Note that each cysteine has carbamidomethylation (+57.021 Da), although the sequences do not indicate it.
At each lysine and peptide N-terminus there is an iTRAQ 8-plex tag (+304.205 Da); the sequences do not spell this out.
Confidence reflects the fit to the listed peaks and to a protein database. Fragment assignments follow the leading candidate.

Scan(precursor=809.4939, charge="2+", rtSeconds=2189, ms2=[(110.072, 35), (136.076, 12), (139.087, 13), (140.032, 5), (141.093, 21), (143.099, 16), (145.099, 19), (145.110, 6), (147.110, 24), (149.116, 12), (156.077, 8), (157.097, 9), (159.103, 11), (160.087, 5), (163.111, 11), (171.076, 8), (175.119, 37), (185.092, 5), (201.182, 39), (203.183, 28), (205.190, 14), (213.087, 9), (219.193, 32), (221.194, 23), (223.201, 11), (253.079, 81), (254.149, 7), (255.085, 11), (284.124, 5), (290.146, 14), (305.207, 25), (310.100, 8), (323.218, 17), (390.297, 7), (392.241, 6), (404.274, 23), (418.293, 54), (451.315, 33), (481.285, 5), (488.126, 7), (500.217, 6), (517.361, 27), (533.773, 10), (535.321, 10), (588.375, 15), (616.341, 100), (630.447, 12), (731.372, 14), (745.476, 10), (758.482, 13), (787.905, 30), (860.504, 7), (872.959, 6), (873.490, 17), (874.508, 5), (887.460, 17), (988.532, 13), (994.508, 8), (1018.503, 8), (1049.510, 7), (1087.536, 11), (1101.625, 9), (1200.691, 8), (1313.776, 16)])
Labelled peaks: 451.315 (y1) | 588.375 (y2) | 758.482 (y4) | 988.532 (y6) | 1101.625 (y7) | 1200.691 (y8) | 418.293 (b1) | 517.361 (b2) | 630.447 (b3) | 745.476 (b4) | 860.504 (b5) | 390.297 (a1) | 110.072 (immonium H)
Top candidate: LVLN[+0.9840]DGIHK
Confidence in the match: 98%
Lower-ranked matches: none
Theoretical neutral mass: 1616.9711 Da
Mass error: +1.3 ppm
Bonds covered: 7 of 8
Source protein: Putative serine proteinase inhibitor (C7M84_022165, A0A3R7QNE7)

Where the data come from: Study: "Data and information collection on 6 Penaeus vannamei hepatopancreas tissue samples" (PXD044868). Sample source (organism): Penaeus vannamei. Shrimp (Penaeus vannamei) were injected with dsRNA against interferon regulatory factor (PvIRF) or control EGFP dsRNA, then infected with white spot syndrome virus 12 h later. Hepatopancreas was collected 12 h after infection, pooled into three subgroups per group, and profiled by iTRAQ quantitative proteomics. The protease here was trypsin. These spectra were measured on Q Exactive HF.